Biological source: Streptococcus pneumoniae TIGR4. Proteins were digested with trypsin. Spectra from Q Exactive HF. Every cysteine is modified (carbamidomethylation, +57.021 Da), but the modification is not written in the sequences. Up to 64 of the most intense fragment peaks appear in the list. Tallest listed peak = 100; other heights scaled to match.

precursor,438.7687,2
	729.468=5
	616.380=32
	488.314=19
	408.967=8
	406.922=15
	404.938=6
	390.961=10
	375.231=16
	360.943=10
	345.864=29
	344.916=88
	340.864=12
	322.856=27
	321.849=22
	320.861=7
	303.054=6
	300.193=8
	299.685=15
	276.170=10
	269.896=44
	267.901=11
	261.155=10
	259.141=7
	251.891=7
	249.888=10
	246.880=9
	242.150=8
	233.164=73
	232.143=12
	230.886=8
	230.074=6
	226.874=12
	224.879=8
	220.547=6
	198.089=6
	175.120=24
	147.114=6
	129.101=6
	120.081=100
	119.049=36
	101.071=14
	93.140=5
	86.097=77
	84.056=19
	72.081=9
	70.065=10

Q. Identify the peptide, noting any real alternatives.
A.
#1 FIQLVTR 0.99

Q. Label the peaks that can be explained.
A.
  175.120 y1
  276.170 y2
  375.231 y3
  488.314 y4
  616.380 y5
  729.468 y6
  261.155 b2
  259.141 y2-17
  299.685 y5-18^2
  233.164 a2
  242.150 internal IQ
  72.081 V immonium
  86.097 L/I immonium
  101.071 Q immonium
  120.081 F immonium

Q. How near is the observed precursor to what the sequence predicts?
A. Calculated m/z: 438.7687; error: 0.0 ppm.

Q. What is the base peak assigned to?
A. m/z: 120.081 | Ion: F immonium | Description: the immonium ion of phenylalanine

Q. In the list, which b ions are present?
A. b2.

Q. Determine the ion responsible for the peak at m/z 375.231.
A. The ion at m/z 375.231 is y3, corresponding to the last 3 residues (VTR), charge 1+.